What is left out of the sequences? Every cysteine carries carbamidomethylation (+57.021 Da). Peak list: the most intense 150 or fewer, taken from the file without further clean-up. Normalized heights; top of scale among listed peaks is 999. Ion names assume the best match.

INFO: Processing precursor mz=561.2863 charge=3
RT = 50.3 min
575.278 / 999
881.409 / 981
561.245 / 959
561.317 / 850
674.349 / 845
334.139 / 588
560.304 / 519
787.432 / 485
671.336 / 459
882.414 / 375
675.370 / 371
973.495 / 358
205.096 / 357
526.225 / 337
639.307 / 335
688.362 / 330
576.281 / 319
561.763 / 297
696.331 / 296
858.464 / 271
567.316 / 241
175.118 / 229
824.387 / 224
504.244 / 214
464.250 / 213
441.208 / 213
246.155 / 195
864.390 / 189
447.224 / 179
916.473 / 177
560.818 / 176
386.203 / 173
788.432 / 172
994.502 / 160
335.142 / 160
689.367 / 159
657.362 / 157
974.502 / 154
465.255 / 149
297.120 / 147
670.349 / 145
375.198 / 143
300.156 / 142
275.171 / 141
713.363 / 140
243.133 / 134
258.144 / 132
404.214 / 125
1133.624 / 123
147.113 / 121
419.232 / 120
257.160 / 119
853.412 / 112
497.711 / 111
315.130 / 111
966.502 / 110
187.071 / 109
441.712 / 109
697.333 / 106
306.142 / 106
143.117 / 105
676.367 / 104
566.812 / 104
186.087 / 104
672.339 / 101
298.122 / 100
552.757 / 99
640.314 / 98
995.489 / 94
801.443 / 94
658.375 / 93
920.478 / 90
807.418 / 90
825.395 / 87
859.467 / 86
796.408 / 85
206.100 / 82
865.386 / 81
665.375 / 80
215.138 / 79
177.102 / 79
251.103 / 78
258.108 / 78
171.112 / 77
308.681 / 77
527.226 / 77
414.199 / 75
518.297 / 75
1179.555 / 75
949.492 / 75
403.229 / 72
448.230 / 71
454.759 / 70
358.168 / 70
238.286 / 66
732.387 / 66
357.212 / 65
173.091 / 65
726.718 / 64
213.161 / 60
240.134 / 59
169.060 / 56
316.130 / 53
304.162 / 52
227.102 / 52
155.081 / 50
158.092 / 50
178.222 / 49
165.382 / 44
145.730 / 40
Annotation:
147.113  y1
257.160  y2-H2O
258.144  y2-NH3
275.171  y2
300.156  internal-ELG
386.203  y3-H2O
404.214  y3
414.199  internal-QGVE
441.208  b8++
441.712  b8++ isotope
526.225  b4
527.226  b4 isotope
639.307  b5
640.314  b5 isotope
670.349  y6-H2O
671.336  y6-NH3
672.339  y6-NH3 isotope
688.362  y6
689.367  y6 isotope
696.331  b6
697.333  b6 isotope
801.443  y7
824.387  b7
825.395  b7 isotope
853.412  a8
858.464  y8
859.467  y8 isotope
864.390  b8-NH3
865.386  b8-NH3 isotope
881.409  b8
882.414  b8 isotope
966.502  a9
994.502  b9
Best match: [-17.0265]-QREELGQGLQGVEQK - 99%
Calculated monoisotopic mass: 1680.8431 Da; Error: -3.6 ppm; Matched intensity: 32%; Taxon: Homo sapiens; Order taken from the database: Q1-E4, Q10-V12

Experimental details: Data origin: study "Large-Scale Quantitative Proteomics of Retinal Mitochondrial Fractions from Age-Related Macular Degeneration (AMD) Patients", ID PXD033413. Origin (species): Homo sapiens. The sample: material: retinal pigment epithelium, organelle-enriched fraction; clinical group: no AMD (Minnesota Grading System stage 1). The protease here was trypsin. The instrument in this experiment was Orbitrap Fusion Lumos.